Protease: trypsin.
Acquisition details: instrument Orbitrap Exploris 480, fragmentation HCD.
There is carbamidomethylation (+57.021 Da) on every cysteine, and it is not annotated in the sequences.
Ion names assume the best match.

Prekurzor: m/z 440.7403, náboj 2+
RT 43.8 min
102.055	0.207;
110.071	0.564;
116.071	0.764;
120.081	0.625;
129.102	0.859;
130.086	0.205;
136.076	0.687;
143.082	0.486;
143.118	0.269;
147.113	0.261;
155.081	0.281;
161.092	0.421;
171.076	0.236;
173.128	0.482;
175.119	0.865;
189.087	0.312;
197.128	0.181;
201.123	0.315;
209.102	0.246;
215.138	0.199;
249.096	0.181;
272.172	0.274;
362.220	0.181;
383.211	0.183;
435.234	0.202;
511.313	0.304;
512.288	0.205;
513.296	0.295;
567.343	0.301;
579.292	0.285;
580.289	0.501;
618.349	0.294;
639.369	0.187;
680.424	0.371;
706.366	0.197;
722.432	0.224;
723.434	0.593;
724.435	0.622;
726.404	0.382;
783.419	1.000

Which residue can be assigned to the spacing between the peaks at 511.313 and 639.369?
With a residue mass of 128.059, glutamine (Q) matches the gap of 128.056.

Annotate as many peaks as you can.
175.12 -> y1 +R; 511.31 -> y4 +AHK; 639.37 -> y5 +Q; 726.40 -> y6 +S; 783.42 -> y7 +G; 155.08 -> b2 +PG; 706.37 -> b7; 383.21 -> y7-H2O^2+; 110.07 -> imm(H)

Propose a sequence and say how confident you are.
PGSQAHKR
Confidence: confident